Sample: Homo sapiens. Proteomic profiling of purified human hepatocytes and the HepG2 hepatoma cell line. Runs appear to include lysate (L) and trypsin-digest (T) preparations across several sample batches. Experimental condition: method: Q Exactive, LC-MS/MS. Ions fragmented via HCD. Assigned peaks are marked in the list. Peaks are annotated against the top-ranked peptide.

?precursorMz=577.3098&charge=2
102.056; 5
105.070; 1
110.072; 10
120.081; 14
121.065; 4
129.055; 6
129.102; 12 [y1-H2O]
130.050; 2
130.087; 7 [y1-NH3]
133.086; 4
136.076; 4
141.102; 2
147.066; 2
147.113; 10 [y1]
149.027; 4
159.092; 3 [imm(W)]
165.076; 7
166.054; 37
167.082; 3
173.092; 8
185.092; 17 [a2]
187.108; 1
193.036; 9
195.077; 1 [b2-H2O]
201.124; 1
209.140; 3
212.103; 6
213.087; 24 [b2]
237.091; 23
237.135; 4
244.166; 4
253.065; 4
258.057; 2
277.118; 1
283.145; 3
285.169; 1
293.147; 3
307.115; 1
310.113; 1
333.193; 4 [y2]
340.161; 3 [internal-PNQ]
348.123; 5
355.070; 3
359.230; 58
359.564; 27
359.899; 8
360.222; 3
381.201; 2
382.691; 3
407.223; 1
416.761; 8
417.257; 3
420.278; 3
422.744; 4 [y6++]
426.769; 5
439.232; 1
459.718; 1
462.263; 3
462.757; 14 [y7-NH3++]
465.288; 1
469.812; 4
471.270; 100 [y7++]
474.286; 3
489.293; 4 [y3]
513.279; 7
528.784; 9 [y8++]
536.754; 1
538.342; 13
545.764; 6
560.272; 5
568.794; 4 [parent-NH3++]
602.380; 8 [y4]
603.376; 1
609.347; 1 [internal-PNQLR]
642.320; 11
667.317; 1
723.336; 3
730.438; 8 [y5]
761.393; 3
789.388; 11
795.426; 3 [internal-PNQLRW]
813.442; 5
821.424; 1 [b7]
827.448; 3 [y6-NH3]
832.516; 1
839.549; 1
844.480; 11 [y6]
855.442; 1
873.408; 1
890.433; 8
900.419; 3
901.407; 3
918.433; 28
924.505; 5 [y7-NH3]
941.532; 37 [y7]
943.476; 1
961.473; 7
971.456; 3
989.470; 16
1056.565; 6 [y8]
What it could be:
1. PDPNQLRWK	99%
Precursor error: +0.9 ppm
Share of listed intensity explained: 39%
Backbone bonds with an ion: 8 of 8
Protein: Homogentisate 1,2-dioxygenase (HGD, Q93099)
Organism: Homo sapiens
Neutral mass: 1152.605 Da
Residues the ladder does not order: none